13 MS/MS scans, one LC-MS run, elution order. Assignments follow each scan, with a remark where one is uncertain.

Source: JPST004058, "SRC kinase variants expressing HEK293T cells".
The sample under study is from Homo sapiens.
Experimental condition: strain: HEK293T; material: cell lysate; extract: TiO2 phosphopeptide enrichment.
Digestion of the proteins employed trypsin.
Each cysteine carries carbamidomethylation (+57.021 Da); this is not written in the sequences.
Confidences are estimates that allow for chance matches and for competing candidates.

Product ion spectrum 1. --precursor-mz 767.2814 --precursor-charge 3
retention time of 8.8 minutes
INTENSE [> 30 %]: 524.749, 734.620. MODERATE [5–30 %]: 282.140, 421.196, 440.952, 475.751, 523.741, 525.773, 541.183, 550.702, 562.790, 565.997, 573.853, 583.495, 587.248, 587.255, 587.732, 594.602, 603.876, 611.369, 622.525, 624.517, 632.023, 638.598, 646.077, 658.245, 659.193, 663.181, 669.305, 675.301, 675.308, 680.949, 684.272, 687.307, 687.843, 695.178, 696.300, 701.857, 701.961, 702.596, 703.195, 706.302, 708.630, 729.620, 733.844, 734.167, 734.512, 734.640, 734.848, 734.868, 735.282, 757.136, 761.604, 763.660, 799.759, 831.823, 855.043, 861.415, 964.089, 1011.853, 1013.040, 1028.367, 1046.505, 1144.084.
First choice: RRPES[Phospho]SS[Phospho]S[Phospho]PESSSGHTEDK 0.15; alternatively RRPES[Phospho]S[Phospho]SS[Phospho]PESSSGHTEDK 0.10; alternatively RRPESS[Phospho]S[Phospho]S[Phospho]PESSSGHTEDK 0.05; alternatively none of these 0.70
Same sequence; the site is what is uncertain.
Measured neutral mass: 2298.822 Da
Peak assignments for the leading candidate: [(734.62, "prec-H3PO4+++"), (706.30, "b_5+"), (587.26, "y_11++"), (761.60, "prec-NH3+++"), (1028.37, "b_18-H3PO4++")]

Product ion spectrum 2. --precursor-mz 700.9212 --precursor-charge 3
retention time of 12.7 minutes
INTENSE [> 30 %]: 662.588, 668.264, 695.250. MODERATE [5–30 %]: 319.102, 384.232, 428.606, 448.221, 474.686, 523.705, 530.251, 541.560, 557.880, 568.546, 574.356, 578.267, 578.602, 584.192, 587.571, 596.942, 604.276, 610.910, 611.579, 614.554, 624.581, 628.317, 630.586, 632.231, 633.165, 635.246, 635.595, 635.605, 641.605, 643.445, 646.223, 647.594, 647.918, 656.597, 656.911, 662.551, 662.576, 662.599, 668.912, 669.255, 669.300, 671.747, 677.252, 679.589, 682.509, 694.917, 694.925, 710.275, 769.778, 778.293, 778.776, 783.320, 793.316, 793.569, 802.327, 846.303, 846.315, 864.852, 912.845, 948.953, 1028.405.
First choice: DGSGT[Phospho]PSRHS[Phospho]LSGSS[Phospho]PGM[Oxidation]K 0.25; alternatively DGS[Phospho]GTPSRHS[Phospho]LSGSS[Phospho]PGM[Oxidation]K 0.15; alternatively DGSGTPS[Phospho]RHS[Phospho]LSGSS[Phospho]PGM[Oxidation]K 0.10; alternatively DGSGT[Phospho]PSRHS[Phospho]LSGS[Phospho]SPGM[Oxidation]K 0.10; alternatively none of these 0.40
Same sequence; the site is what is uncertain.
Measured neutral mass: 2099.742 Da
Peak assignments for the leading candidate: [(668.26, "prec-H3PO4+++"), (695.25, "prec-NH3+++"), (679.59, "prec-CH4SO+++"), (846.30, "y_8+"), (710.28, "y_12++"), (802.33, "y_14++"), (662.58, "y_18+++"), (448.22, "y_4+"), (1028.41, "y_10-H3PO4+"), (632.23, "y_11++"), (694.92, "prec-H2O+++"), (778.29, "b_15-H3PO4++"), (793.32, "y_14-H2O++"), (604.28, "y_6-H3PO4+"), (671.75, "b_12++")]

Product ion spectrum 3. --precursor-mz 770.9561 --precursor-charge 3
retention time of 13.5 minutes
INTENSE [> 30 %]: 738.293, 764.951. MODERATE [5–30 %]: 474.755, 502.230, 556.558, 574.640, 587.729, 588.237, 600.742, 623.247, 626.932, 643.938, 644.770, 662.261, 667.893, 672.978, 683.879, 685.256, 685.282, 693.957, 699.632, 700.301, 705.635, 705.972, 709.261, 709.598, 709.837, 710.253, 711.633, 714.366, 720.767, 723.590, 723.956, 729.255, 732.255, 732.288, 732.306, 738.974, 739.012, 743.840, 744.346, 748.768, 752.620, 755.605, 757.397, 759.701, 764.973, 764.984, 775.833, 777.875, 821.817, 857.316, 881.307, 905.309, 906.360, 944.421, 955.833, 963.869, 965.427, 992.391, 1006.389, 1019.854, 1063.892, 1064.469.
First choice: no reliable match
Measured neutral mass: 2309.846 Da

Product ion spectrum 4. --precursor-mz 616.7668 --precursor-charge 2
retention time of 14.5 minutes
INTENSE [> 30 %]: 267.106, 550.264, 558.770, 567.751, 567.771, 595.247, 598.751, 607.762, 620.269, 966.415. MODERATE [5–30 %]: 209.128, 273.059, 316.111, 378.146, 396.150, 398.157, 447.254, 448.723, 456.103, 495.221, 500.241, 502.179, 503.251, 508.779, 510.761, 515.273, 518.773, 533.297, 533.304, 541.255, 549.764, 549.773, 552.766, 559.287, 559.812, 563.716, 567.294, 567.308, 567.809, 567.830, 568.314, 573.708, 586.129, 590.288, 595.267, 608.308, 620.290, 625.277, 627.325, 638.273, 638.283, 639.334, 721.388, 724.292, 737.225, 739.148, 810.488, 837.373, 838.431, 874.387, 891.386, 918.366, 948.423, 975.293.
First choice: EHELEPSS[Phospho]PK 0.65; alternatively EHELEPS[Phospho]SPK 0.30
Same sequence; the site is what is uncertain.
From protein: PHD finger protein 6 (PHF6, Q8IWS0)
Position in protein: 148-157
Measured neutral mass: 1231.519 Da
Peak assignments for the leading candidate: [(607.76, "prec-H2O++"), (567.77, "prec-H3PO4++"), (620.27, "b_5-H2O+"), (595.25, "y_5+"), (267.11, "b_2+"), (966.42, "y_8+"), (837.37, "y_7+"), (724.29, "y_6+"), (891.39, "b_8-H3PO4+"), (396.15, "b_3+"), (503.25, "y_9-H3PO4++"), (638.27, "b_5+")]

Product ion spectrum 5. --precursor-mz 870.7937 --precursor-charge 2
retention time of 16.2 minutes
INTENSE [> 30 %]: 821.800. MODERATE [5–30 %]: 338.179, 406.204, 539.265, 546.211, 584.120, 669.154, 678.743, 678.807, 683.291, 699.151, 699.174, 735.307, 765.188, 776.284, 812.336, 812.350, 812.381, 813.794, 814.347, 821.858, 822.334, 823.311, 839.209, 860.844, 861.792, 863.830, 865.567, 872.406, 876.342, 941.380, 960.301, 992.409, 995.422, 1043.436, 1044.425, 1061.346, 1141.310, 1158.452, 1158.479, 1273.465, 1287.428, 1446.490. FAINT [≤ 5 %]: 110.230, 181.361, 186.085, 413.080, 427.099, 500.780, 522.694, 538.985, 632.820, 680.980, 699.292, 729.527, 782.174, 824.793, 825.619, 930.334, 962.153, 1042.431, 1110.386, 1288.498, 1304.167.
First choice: DS[Phospho]EGDDTEETEDYR 0.99
PTMs: phosphorylation on S2
From protein: Bcl-2-associated transcription factor 1 (BCLAF1, Q9NYF8)
Position in protein: 396-409
Measured neutral mass: 1739.573 Da
Peak assignments: [(821.80, "prec-H3PO4++"), (861.79, "prec-H2O++"), (338.18, "y_2+"), (941.38, "y_7+"), (699.15, "b_6+"), (1061.35, "b_10-H3PO4+"), (1141.31, "b_10-H2O+"), (812.34, "y_6+"), (960.30, "b_9-H3PO4+"), (683.29, "y_5+"), (584.12, "b_5+"), (782.17, "b_7-H2O+"), (1042.43, "y_8+")]

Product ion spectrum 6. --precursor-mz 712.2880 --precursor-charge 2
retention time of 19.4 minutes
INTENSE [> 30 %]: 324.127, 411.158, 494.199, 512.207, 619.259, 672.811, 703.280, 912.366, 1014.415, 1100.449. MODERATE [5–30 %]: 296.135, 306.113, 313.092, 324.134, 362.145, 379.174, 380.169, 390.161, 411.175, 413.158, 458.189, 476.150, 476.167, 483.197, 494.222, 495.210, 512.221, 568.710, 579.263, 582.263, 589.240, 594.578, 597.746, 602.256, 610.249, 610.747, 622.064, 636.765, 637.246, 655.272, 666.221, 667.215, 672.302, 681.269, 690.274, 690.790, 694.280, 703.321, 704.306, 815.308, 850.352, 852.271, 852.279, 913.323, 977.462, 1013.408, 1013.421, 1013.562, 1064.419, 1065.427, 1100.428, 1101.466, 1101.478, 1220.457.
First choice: DAHSTPY[Phospho]YYAR 0.40; alternatively DAHSTPYYY[Phospho]AR 0.30; alternatively DAHSTPYY[Phospho]YAR 0.30
Same sequence; the site is what is uncertain.
From protein: Gamma-tubulin complex component 3 (TUBGCP3, Q96CW5)
Position in protein: 125-135
Measured neutral mass: 1422.561 Da
Peak assignments for the leading candidate: [(619.26, "y_9++"), (912.37, "y_6+"), (703.28, "prec-H2O++"), (1100.45, "y_8+"), (494.20, "b_5-H2O+"), (411.16, "b_4+"), (512.21, "b_5+"), (324.13, "b_3+"), (610.75, "y_9-NH3++"), (296.14, "a_3+"), (306.11, "b_3-H2O+"), (610.25, "y_9-H2O++"), (852.28, "b_7+"), (1013.41, "y_7+"), (667.22, "internal-PY[Phospho]YY"), (1220.46, "y_9-NH3+"), (815.31, "y_5+")]

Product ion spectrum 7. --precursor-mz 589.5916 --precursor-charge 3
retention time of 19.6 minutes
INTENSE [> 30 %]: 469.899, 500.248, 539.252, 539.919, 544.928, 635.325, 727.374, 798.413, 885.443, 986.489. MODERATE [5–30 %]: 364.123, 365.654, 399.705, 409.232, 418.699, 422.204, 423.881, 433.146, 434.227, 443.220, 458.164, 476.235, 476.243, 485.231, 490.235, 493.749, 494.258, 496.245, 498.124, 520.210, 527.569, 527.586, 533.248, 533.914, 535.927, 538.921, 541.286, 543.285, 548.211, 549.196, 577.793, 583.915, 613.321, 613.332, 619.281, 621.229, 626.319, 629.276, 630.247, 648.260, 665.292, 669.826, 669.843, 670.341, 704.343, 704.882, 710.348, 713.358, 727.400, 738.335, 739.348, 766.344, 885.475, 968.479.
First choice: ENSS[Phospho]PSVTSANLDHTK 0.85; alternatively ENS[Phospho]SPSVTSANLDHTK 0.05; alternatively ENSSPS[Phospho]VTSANLDHTK 0.05
Same sequence; the site is what is uncertain.
PTMs: phosphorylation on S4
From protein: Cyclin-K (CCNK, O75909)
Position in protein: 6-21
Measured neutral mass: 1765.753 Da
Peak assignments for the leading candidate: [(885.44, "y_8+"), (986.49, "y_9+"), (635.33, "y_12++"), (500.25, "y_4+"), (727.37, "y_6+"), (798.41, "y_7+"), (713.36, "y_14-H3PO4++"), (493.75, "y_9++"), (543.29, "y_10++"), (670.34, "y_13-H3PO4++ 13C"), (968.48, "y_9-H2O+"), (710.35, "y_6-NH3+"), (669.84, "y_13-H3PO4++"), (626.32, "y_12-H2O++"), (613.33, "y_5+"), (485.23, "y_9-NH3++"), (577.79, "y_11-H2O++"), (498.12, "b_4+"), (583.92, "prec-NH3+++"), (399.71, "y_7++")]

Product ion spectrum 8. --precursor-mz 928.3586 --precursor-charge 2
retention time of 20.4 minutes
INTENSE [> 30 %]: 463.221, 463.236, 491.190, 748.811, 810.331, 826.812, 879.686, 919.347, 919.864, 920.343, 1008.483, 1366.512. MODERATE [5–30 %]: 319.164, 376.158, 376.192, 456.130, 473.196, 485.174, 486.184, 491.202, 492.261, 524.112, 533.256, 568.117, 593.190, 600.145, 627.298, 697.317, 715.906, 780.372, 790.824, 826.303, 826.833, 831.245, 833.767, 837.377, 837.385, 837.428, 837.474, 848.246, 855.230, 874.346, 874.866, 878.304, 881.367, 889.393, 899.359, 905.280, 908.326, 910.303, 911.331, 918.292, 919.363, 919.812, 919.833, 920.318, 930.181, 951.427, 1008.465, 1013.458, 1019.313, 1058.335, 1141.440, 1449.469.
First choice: GFGNDGGY[Phospho]GGGGPGYSGGSR 0.80; alternatively none of these 0.20
Measured neutral mass: 1854.703 Da
Peak assignments: [(463.22, "y_5+"), (491.19, "b_5+"), (919.35, "prec-H2O++"), (905.28, "b_9+"), (837.39, "y_9+"), (780.37, "y_8+"), (826.30, "y_18++"), (848.25, "b_8+"), (1008.47, "y_12+"), (919.83, "prec-NH3++"), (376.19, "y_4+"), (1019.31, "b_11+"), (831.25, "b_8-NH3+"), (951.43, "y_11+"), (1058.34, "b_12-H2O+"), (376.16, "b_4+")]

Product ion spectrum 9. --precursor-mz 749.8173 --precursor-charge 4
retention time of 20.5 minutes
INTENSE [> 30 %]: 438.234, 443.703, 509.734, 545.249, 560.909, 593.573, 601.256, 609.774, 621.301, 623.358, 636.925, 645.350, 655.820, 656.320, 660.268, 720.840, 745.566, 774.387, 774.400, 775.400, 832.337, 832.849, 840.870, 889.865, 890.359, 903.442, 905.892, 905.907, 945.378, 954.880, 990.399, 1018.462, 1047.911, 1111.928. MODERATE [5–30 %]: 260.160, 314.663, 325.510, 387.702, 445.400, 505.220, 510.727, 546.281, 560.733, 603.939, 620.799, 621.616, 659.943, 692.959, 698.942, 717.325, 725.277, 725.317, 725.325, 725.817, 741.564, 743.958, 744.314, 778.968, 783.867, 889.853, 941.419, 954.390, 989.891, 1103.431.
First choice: FRNQVEEDAEDS[Phospho]GEADDEEKPEIHK 0.90
PTMs: phosphorylation on S12
From protein: WD repeat and HMG-box DNA-binding protein 1 (WDHD1, O75717)
Position in protein: 857-881
Measured neutral mass: 2995.240 Da
Peak assignments: [(645.35, "b_5+"), (774.39, "b_6+"), (890.36, "y_15++ 13C"), (840.87, "y_15-H3PO4++"), (545.25, "b_9++"), (656.32, "y_11++ 13C"), (509.73, "b_8++"), (889.87, "y_15++"), (945.38, "b_17-H3PO4++"), (655.82, "y_11++"), (903.44, "b_7+"), (1018.46, "b_8+"), (609.77, "b_10++"), (623.36, "y_5+"), (745.57, "prec-NH3++++"), (660.27, "y_17+++"), (593.57, "y_15+++"), (990.40, "y_17++ 13C"), (443.70, "b_7-NH3++"), (1111.93, "y_19++"), (832.34, "y_14++"), (601.26, "b_10-NH3++"), (954.39, "y_16++"), (546.28, "b_4+"), (314.66, "b_5-NH3++"), (989.89, "y_17++"), (387.70, "b_6++"), (1103.43, "y_19-NH3++"), (725.33, "prec-H3PO4++++")]

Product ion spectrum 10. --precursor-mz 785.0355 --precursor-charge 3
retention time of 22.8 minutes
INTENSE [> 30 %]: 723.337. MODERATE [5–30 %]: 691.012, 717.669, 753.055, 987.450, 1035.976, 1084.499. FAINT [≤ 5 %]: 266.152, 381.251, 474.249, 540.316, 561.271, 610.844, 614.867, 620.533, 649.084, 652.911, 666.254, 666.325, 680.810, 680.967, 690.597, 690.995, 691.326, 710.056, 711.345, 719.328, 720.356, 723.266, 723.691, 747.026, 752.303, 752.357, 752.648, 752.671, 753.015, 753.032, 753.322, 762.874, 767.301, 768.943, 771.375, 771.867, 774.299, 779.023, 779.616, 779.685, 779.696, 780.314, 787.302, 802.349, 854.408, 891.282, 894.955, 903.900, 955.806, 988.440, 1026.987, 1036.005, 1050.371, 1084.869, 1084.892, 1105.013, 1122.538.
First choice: SPGRPTQGALGEQQDLS[Phospho]NTTSK with an M+1 precursor 0.25; alternatively SPGRPTQGALGEQQDLSNTTS[Phospho]K with an M+1 precursor 0.15; alternatively S[Phospho]PGRPTQGALGEQQDLSNTTSK with an M+1 precursor 0.10; alternatively SPGRPTQGALGEQQDLSNT[Phospho]TSK with an M+1 precursor 0.05; alternatively none of these 0.45
Same sequence; the site is what is uncertain.
Measured neutral mass: 2352.085 Da (M+1 peak)
Peak assignments for the leading candidate: [(723.34, "y_20+++"), (1084.50, "y_20++"), (474.25, "b_10-H2O++"), (779.02, "prec-NH3+++")]

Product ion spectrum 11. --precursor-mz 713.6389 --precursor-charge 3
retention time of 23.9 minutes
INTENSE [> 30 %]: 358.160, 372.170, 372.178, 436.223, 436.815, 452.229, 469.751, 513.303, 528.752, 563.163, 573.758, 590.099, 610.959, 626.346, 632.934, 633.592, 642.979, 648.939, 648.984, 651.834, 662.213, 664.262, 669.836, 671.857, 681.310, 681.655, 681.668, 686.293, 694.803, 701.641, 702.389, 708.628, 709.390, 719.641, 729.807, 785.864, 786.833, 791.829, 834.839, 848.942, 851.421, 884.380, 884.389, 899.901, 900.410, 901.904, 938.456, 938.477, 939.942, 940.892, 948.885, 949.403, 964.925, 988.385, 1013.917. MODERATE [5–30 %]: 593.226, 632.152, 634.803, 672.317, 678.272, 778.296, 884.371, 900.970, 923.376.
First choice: IEEVLS[Phospho]PEGS[Phospho]PSKS[Phospho]PSKK 0.45; alternatively IEEVLS[Phospho]PEGS[Phospho]PSKSPS[Phospho]KK 0.10; alternatively IEEVLS[Phospho]PEGS[Phospho]PS[Phospho]KSPSKK 0.05; alternatively none of these 0.40
Same sequence; the site is what is uncertain.
Measured neutral mass: 2137.895 Da
Peak assignments for the leading candidate: [(948.89, "y_16++"), (834.84, "y_14++"), (694.80, "y_12++"), (372.18, "b_3+"), (938.48, "y_8+"), (988.39, "b_17-NH3++"), (791.83, "b_14-H3PO4++"), (899.90, "y_16-H3PO4++"), (358.16, "internal-EEV"), (632.93, "y_16+++"), (686.29, "y_12-NH3++"), (884.37, "y_15++"), (778.30, "y_13++")]

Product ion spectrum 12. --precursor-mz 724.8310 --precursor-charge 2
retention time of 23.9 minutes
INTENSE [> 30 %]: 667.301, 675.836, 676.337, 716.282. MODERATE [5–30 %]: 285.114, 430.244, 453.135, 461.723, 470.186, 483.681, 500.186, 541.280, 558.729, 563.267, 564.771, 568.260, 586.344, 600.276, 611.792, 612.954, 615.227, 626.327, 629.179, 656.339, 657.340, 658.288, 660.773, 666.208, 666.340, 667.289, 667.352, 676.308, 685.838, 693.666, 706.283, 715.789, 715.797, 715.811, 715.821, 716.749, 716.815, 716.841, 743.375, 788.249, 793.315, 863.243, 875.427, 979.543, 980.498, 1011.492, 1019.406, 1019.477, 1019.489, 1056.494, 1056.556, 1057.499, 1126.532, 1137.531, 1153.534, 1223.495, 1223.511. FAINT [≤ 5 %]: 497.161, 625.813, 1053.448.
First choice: KPS[Phospho]PSESPEPWK 0.95
PTMs: phosphorylation on S3
From protein: Chromosome alignment-maintaining phosphoprotein 1 (CHAMP1, Q96JM3)
Position in protein: 280-291
Measured neutral mass: 1447.647 Da
Peak assignments: [(676.34, "prec-H3PO4++ 13C"), (675.84, "prec-H3PO4++"), (430.24, "y_3+"), (1019.41, "b_9+"), (563.27, "y_10-H3PO4++"), (1223.50, "y_10+"), (706.28, "b_6+"), (656.34, "y_5+"), (558.73, "b_10++"), (793.32, "b_7+"), (743.38, "y_6+"), (541.28, "y_4-H2O+"), (1057.50, "y_9+ 13C"), (1056.49, "y_9+"), (715.82, "prec-H2O++"), (660.77, "y_11++"), (611.79, "y_11-H3PO4++")]

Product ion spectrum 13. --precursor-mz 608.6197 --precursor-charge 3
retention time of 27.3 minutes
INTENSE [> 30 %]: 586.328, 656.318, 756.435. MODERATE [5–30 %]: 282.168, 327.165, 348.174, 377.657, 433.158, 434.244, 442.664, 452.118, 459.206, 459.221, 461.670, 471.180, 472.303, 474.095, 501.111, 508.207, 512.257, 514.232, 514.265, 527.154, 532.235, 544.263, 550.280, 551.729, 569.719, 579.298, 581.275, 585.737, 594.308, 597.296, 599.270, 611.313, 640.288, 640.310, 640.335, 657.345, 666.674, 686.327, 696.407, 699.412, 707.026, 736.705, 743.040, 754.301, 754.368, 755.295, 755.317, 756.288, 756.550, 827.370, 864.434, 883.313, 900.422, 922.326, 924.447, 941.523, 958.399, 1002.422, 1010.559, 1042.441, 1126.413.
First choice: PQTSPEY[Phospho]GQGINPISR 0.40; alternatively PQTS[Phospho]PEYGQGINPISR 0.20; alternatively none of these 0.40
Same sequence; the site is what is uncertain.
Measured neutral mass: 1822.837 Da
Peak assignments for the leading candidate: [(586.33, "y_5+"), (756.44, "y_7+"), (699.41, "y_6+"), (327.17, "b_3+"), (883.31, "b_7+"), (527.15, "internal-PEY[Phospho]G"), (922.33, "b_8-H2O+"), (640.29, "b_6+"), (941.52, "y_9+")]